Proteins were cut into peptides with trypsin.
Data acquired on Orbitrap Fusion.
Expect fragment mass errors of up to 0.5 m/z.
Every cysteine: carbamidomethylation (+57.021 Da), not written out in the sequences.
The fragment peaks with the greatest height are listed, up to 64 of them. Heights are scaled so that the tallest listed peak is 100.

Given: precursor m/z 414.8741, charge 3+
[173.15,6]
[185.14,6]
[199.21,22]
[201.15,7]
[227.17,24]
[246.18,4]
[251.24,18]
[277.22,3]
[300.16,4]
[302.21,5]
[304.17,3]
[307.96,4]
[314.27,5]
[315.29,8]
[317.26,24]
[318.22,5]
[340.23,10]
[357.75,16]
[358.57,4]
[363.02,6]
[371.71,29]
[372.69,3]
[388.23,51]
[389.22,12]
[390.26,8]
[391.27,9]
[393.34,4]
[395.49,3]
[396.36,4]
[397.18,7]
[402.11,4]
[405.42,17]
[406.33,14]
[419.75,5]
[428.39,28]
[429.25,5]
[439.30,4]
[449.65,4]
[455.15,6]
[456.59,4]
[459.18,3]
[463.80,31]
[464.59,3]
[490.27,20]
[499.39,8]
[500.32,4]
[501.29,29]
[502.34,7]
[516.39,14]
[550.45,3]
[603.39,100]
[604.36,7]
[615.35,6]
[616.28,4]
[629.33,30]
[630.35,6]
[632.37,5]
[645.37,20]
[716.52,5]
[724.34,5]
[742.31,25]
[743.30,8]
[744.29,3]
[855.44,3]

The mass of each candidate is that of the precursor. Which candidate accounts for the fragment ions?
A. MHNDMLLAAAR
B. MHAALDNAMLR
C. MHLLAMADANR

Candidate A. Matched b and y fragment ions: 14 for A, 4 for B and 0 for C.

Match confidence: 0.99
Peak labels: 246.18 = y(2); 251.24 = y(5)²⁺; 300.16 = y(3)-NH3; 315.29 = b(5)²⁺; 317.26 = y(3); 371.71 = b(6)²⁺; 388.23 = y(4); 389.22 = y(4) M+1; 428.39 = b(7)²⁺; 463.80 = b(8)²⁺; 490.27 = b(9)-H2O²⁺; 499.39 = b(9)²⁺; 501.29 = y(5); 502.34 = y(5) M+1; 629.33 = b(5); 630.35 = b(5) M+1; 724.34 = b(6)-H2O; 742.31 = b(6); 743.30 = b(6) M+1; 855.44 = b(7)